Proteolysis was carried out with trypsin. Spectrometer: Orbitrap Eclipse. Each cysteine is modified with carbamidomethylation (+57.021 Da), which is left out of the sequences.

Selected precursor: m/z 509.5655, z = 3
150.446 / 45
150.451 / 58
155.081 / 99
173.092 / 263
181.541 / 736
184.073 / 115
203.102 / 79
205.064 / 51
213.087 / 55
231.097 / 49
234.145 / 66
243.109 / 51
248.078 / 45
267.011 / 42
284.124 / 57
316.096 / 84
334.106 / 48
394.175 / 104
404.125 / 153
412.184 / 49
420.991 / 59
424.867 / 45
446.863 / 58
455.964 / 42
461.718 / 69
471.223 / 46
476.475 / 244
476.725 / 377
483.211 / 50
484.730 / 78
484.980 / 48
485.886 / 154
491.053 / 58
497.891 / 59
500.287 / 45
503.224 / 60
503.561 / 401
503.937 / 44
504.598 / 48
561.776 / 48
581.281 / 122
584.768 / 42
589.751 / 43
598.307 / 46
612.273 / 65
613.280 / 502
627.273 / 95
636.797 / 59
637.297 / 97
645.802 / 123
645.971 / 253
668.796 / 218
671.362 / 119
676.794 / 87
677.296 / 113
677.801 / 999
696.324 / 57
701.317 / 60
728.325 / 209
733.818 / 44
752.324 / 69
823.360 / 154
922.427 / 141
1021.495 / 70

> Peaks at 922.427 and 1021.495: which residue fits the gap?
The two peaks differ by 99.068; this matches valine (V), residue mass 99.068.

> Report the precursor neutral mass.
From (m/z − 1.00728) × 3 we get 1525.675 Da.

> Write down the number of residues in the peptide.
It contains 14 residues.

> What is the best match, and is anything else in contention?
1. ATEGM(+15.99)VVADKN(+0.98)CSK: confident

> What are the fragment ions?
234.145,y2+
394.175,y3+
637.297,y5+
752.324,y6+
823.360,y7+
412.184,y7++
922.427,y8+
461.718,y8++
1021.495,y9+
584.768,y10++
613.280,y11++
677.801,y12++
728.325,y13++
485.886,y13+++
173.092,b2+
581.281,y11-CH4SO++
645.802,y12-CH4SO++
668.796,y12-H2O++
696.324,y13-CH4SO++
155.081,b2-H2O+
284.124,b3-H2O+
503.561,p-H2O+++
203.102,internal TE-CO
205.064,internal GM(+15.99)
213.087,internal TE-H2O
231.097,internal TE
316.096,internal EGM(+15.99)-H2O
334.106,internal EGM(+15.99)